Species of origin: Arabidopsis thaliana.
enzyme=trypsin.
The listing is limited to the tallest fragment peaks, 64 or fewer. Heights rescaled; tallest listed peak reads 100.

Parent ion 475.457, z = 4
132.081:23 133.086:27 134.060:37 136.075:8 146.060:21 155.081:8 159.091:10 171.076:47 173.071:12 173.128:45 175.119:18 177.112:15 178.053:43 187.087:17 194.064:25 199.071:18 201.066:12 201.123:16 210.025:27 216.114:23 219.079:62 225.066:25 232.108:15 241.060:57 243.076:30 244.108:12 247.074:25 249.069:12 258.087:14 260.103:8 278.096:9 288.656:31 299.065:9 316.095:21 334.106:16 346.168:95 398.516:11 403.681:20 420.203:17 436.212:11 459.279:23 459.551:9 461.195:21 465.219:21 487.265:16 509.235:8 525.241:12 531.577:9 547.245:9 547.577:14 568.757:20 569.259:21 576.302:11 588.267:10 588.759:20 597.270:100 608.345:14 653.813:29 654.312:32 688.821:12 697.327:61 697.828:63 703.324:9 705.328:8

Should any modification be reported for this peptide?
Yes, it is modified: oxidation on M4.

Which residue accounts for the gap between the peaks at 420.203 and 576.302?
The separation is 156.099, consistent with arginine (R) at residue mass 156.101.

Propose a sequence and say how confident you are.
GWDM[+15.9949]SLGSKDDDRGMGR
Estimated confidence: probable, 95%

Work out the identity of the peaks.
immonium W	159.091
y1	175.119
a2	216.114
b2	244.108
y5²⁺	288.656
y6²⁺	346.168
y11³⁺	398.516
y7²⁺	403.681
y4	420.203
y12³⁺	436.212
y8²⁺	461.195
y13³⁺	465.219
y9²⁺	525.241
y10²⁺	568.757
y10²⁺+i	569.259
y5	576.302
y11-H2O²⁺	588.267
y11-NH3²⁺	588.759
y11²⁺	597.270
y12²⁺	653.813
y12²⁺+i	654.312
y13-NH3²⁺	688.821
y13²⁺	697.327
y13²⁺+i	697.828

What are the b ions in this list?
b2.